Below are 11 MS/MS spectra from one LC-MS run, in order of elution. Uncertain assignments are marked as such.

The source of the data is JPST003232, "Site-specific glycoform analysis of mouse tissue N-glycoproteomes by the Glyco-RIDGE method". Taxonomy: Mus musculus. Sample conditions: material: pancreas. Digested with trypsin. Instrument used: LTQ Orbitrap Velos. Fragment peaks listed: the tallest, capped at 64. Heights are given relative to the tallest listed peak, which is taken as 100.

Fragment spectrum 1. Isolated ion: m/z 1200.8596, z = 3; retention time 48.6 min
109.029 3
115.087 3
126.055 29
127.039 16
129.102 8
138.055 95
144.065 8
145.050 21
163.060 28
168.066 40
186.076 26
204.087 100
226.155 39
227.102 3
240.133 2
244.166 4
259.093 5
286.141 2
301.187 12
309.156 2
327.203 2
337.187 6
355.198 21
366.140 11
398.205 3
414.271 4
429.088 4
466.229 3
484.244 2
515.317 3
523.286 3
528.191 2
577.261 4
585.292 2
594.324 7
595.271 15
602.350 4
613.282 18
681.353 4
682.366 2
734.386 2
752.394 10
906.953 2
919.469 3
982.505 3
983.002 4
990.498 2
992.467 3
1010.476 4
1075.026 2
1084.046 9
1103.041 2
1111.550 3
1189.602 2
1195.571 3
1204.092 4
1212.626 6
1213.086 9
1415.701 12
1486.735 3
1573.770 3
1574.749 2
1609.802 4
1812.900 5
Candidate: EEPKEPAASAPEAQAN[+1378.4757]STLGPK
Confidence: probable
PTMs: an N-glycan of composition HexNAc2Hex6 on N16
Precursor error: -1.4 ppm
Measured neutral mass: 3599.557 Da
Fragment assignments:
129.10  y1-H2O
138.06  HexNAc fragment
144.07  HexNAc fragment
168.07  HexNAc-2H2O
186.08  HexNAc-H2O
204.09  HexNAc
226.16  y2-H2O
227.10  int. EP
240.13  int. PAA
244.17  y2
259.09  b2
301.19  y3
337.19  int. EPK-H2O
355.20  int. EPK
366.14  HexHexNAc
398.21  int. PAASA
414.27  y4
466.23  b4-H2O
484.24  b4
515.32  y5
523.29  int. PKEPA
528.19  Hex2HexNAc
594.32  int. PKEPAA
595.27  b5-H2O
602.35  y6
613.28  b5
982.51  y20²⁺
983.00  y20²⁺ M+1
992.47  b10-H2O
1010.48  b10
1111.55  Y0²⁺
1212.63  y12
1213.09  Y1²⁺
1609.80  y17

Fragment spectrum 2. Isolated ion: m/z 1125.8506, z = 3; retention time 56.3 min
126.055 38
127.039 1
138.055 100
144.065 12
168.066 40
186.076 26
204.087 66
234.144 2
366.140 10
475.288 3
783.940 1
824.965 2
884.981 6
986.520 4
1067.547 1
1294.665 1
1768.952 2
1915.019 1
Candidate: no reliable match
Measured neutral mass: 3374.530 Da

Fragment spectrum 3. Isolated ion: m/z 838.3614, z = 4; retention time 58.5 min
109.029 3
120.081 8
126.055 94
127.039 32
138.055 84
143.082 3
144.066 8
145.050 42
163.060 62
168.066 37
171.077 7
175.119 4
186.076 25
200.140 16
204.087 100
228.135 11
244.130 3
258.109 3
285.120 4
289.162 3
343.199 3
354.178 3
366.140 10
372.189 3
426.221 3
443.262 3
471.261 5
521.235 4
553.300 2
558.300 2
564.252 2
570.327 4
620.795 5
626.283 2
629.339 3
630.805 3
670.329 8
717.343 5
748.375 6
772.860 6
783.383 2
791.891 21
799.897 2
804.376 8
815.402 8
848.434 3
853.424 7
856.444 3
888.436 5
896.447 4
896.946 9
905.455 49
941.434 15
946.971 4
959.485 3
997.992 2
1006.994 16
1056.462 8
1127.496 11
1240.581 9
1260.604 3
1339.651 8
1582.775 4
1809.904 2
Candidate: N[+1540.5285]ISGVVLADHSGSFHNR
Confidence: probable
PTMs: an N-glycan of composition HexNAc2Hex7 on N1
Precursor error: -1.1 ppm
Measured neutral mass: 3349.416 Da
Fragment assignments:
120.08  F immonium
138.06  HexNAc fragment
144.07  HexNAc fragment
168.07  HexNAc-2H2O
175.12  y1
186.08  HexNAc-H2O
200.14  a2
204.09  HexNAc
228.14  b2
244.13  int. SGV
289.16  y2
343.20  int. SGVV
354.18  b4-H2O
366.14  HexHexNAc
372.19  b4
426.22  y3
443.26  a5
471.26  b5
553.30  b6-NH3
564.25  y10²⁺
570.33  b6
620.80  y11²⁺
670.33  y12²⁺
717.34  y6
748.38  y14²⁺
783.38  y15-NH3²⁺
791.89  y15²⁺
804.38  y7
848.43  y16²⁺
905.46  Y0²⁺
941.43  y8
1006.99  Y1²⁺
1056.46  y9
1127.50  y10
1240.58  y11
1339.65  y12
1582.78  y15
1809.90  Y0

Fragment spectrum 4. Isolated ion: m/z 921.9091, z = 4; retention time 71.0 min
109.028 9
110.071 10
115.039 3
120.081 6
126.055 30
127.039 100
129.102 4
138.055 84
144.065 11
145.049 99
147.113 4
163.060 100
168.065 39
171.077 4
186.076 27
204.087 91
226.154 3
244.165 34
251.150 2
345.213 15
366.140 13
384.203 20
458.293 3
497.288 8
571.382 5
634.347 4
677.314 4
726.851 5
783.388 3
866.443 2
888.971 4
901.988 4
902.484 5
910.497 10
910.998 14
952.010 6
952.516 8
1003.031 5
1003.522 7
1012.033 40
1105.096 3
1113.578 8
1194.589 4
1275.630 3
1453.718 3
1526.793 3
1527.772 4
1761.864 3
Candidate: VFHIHN[+1864.6342]ESWVLLTPK
Confidence: probable
PTMs: an N-glycan of composition HexNAc2Hex9 on N6
Precursor error: -1.3 ppm
Measured neutral mass: 3683.607 Da
Fragment assignments:
110.07  H immonium
120.08  F immonium
129.10  y1-H2O
138.06  HexNAc fragment
144.07  HexNAc fragment
147.11  y1
168.07  HexNAc-2H2O
186.08  HexNAc-H2O
204.09  HexNAc
226.15  y2-H2O
244.17  y2
251.15  int. HI
345.21  y3
366.14  HexHexNAc
384.20  b3
458.29  y4
497.29  b4
571.38  y5
634.35  b5
910.50  Y0²⁺
911.00  Y0²⁺ M+1
1012.03  Y1²⁺
1113.58  Y2²⁺
1275.63  Y4²⁺

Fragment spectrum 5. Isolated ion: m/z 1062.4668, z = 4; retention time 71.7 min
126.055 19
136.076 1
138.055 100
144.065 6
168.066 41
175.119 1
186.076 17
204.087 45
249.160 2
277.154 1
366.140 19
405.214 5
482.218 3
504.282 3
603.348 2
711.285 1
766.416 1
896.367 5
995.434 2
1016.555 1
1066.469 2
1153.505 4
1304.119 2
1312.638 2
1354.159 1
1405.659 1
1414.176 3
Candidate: YIQVVYLHNNN[+1622.5816]ISAVGQNDFC[+57.0215]R
Confidence: probable
PTMs: an N-glycan of composition HexNAc4Hex5 on N11 and carbamidomethylation on C21
Precursor error: -0.9 ppm
Measured neutral mass: 4245.838 Da
Fragment assignments:
136.08  Y immonium
138.06  HexNAc fragment
144.07  HexNAc fragment
168.07  HexNAc-2H2O
175.12  y1
186.08  HexNAc-H2O
204.09  HexNAc
249.16  a2
277.15  b2
366.14  HexHexNAc
405.21  b3
482.22  y3
504.28  b4
603.35  b5
711.29  y5
766.42  b6
896.37  y7
995.43  y8
1016.56  b8
1066.47  y9
1153.51  y10
1312.64  Y0²⁺
1414.18  Y1²⁺

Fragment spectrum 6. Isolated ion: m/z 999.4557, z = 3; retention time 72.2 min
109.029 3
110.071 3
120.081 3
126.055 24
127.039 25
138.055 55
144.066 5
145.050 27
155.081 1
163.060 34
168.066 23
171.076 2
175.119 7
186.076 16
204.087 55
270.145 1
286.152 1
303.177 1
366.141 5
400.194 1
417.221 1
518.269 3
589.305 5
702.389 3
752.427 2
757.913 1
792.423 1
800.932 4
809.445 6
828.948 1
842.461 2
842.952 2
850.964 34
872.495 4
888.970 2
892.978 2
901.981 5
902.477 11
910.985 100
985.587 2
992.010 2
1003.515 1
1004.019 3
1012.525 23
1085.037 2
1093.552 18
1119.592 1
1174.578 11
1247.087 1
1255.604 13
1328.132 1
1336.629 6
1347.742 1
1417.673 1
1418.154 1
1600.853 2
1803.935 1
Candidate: N[+1378.4757]RTNFLGLLATNQR
Confidence: probable
PTMs: an N-glycan of composition HexNAc2Hex6 on N1
Precursor error: -1.7 ppm
Measured neutral mass: 2995.345 Da
Fragment assignments:
120.08  F immonium
138.06  HexNAc fragment
144.07  HexNAc fragment
168.07  HexNAc-2H2O
175.12  y1
186.08  HexNAc-H2O
204.09  HexNAc
286.15  y2-NH3
303.18  y2
366.14  HexHexNAc
400.19  y3-NH3
417.22  y3
518.27  y4
589.31  y5
702.39  y6
752.43  y13²⁺
809.45  Y0²⁺
872.50  y8
910.99  Y1²⁺
985.59  y9
1012.53  Y2²⁺
1093.55  Y3²⁺
1174.58  Y4²⁺
1255.60  Y5²⁺
1347.74  y12

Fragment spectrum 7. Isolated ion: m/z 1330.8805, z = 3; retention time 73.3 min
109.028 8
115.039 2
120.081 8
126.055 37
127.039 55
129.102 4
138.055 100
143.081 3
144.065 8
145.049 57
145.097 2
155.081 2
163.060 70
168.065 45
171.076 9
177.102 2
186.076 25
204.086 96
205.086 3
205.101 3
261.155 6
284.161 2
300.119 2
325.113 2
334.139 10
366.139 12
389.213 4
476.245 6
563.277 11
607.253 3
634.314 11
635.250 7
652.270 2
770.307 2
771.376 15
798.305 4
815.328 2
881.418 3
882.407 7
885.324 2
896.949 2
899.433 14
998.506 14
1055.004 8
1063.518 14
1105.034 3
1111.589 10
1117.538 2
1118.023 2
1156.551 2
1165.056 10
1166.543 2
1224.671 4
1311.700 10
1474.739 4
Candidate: FGEFGNYSLLVQHASSGANK plus an N-glycan near 1865 Da; its composition is open
Confidence: probable
Measured neutral mass: 3989.620 Da
Fragment assignments:
120.08  F immonium
129.10  y1-H2O
138.06  HexNAc fragment
144.07  HexNAc fragment
168.07  HexNAc-2H2O
177.10  a2
186.08  HexNAc-H2O
204.09  HexNAc
261.16  y2
334.14  b3
366.14  HexHexNAc
389.21  y4
476.25  y5
563.28  y6
634.31  y7
635.25  b6-NH3
652.27  b6
771.38  y8
798.31  b7-NH3
815.33  b7
881.42  y9-H2O
882.41  y9-NH3
896.95  y17²⁺
899.43  y9
998.51  y10
1063.52  Y0²⁺
1111.59  y11
1165.06  Y1²⁺
1224.67  y12
1311.70  y13

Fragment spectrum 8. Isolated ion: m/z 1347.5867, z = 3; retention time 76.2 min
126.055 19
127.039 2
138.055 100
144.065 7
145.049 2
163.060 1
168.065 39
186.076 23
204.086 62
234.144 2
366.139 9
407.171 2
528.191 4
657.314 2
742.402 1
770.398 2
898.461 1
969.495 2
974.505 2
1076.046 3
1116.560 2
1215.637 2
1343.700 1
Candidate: YWGIHLQAFVQNGTVSK, glycosylated (about 2093 Da of glycan, composition uncertain)
Confidence: probable
Measured neutral mass: 4039.738 Da
Fragment assignments:
138.06  HexNAc fragment
144.07  HexNAc fragment
168.07  HexNAc-2H2O
186.08  HexNAc-H2O
204.09  HexNAc
234.14  y2
366.14  HexHexNAc
407.17  b3
528.19  Hex2HexNAc
657.31  b5
742.40  a6
770.40  b6
898.46  b7
969.50  b8
974.51  Y0²⁺
1076.05  Y1²⁺
1116.56  b9
1215.64  b10
1343.70  b11

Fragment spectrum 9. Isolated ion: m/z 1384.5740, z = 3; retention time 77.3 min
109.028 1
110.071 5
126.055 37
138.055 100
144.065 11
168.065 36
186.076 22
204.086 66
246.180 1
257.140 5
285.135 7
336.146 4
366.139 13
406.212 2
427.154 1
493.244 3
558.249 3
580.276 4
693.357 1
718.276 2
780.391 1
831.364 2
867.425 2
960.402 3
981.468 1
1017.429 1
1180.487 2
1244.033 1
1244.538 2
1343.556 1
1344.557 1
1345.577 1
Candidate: HFC[+57.0215]LC[+57.0215]LEGYYYN[+1663.6082]SSLSSC[+57.0215]VK at M+1
Confidence: probable
PTMs: carbamidomethylation on C3, carbamidomethylation on C5, an N-glycan of composition HexNAc5Hex4 on N12 and carbamidomethylation on C18
Measured neutral mass: 4150.700 Da (M+1 peak)
Fragment assignments:
110.07  H immonium
138.06  HexNAc fragment
144.07  HexNAc fragment
168.07  HexNAc-2H2O
186.08  HexNAc-H2O
204.09  HexNAc
246.18  y2
257.14  a2
285.14  b2
366.14  HexHexNAc
406.21  y3
427.15  b3-H2O
493.24  y4
558.25  b4
580.28  y5
693.36  y6
718.28  b5
780.39  y7
831.36  b6
867.43  y8
960.40  b7
981.47  y9
1017.43  b8
1180.49  b9
1244.03  Y0²⁺
1244.54  Y0²⁺ M+1
1343.56  b10
1344.56  b10 M+1
1345.58  Y1²⁺

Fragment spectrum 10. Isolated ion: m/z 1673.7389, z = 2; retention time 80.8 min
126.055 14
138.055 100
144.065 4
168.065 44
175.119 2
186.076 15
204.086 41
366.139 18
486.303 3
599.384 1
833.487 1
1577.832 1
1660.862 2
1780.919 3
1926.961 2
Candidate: MIEN[+1768.6395]GSLSFLPTLR
Confidence: probable
PTMs: an N-glycan of composition HexNAc4Hex5Fuc1 on N4
Precursor error: -1.4 ppm
Measured neutral mass: 3345.463 Da
Fragment assignments:
138.06  HexNAc fragment
144.07  HexNAc fragment
168.07  HexNAc-2H2O
175.12  y1
186.08  HexNAc-H2O
204.09  HexNAc
366.14  HexHexNAc
486.30  y4
599.38  y5
833.49  y7
1577.83  Y0
1780.92  Y1
1926.96  Y1+Fuc

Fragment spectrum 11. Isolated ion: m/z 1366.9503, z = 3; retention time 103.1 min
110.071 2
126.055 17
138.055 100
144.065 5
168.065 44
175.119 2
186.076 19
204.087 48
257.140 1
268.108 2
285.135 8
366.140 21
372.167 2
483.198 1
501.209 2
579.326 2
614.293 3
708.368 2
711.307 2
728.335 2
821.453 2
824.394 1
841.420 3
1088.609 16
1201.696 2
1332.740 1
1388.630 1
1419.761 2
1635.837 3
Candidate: not identified
Measured neutral mass: 4097.829 Da